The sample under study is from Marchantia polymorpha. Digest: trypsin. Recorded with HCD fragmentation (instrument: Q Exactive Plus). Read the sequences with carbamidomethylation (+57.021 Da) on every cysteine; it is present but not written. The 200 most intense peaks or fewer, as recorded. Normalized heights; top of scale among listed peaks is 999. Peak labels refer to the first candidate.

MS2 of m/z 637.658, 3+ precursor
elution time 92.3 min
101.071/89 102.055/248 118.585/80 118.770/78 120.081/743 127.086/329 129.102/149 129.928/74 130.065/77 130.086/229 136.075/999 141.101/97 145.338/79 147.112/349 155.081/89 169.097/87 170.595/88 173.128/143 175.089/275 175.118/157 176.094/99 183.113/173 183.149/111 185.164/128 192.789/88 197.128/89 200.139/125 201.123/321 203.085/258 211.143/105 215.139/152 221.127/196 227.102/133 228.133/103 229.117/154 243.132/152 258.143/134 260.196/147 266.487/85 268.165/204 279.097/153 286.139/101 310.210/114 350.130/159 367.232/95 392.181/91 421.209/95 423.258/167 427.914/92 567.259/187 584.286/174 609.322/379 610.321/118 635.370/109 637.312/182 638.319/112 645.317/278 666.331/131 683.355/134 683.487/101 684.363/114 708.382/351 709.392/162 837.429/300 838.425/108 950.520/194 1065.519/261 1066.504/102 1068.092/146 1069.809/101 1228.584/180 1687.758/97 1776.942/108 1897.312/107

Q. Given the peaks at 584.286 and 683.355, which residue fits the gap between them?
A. The gap amounts to 99.069; the matching residue is valine (V) at residue mass 99.068.

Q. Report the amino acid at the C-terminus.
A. Lysine, symbol K.

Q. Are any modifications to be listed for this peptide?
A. Modifications to report: none.

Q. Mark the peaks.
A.
* 147.112 = y1 +K
* 260.196 = y2 +I
* 423.258 = y3 +Y
* 609.322 = y5 +AD
* 708.382 = y6 +V
* 837.429 = y7 +E
* 950.520 = y8 +L
* 1228.584 = y10 +YD
* 203.085 = b2 +AM
* 584.286 = b6
* 683.355 = b7 +V
* 129.102 = y1-H2O
* 130.086 = y1-NH3
* 567.259 = b6-NH3
* 666.331 = b7-NH3
* 175.089 = a2
* 268.165 = internal PGL
* 286.139 = internal VAD
* 350.130 = internal ADY
* 367.232 = internal PGLV
* 392.181 = internal YDL
* 645.317 = internal PGLVYD
* 102.055 = imm E
* 136.075 = imm Y
* 610.321 = y5 isotope
* 684.363 = b7 isotope
* 838.425 = y7 isotope

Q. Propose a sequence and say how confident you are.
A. AMNPGLVYDLEVADYIK
Est. probability: 99%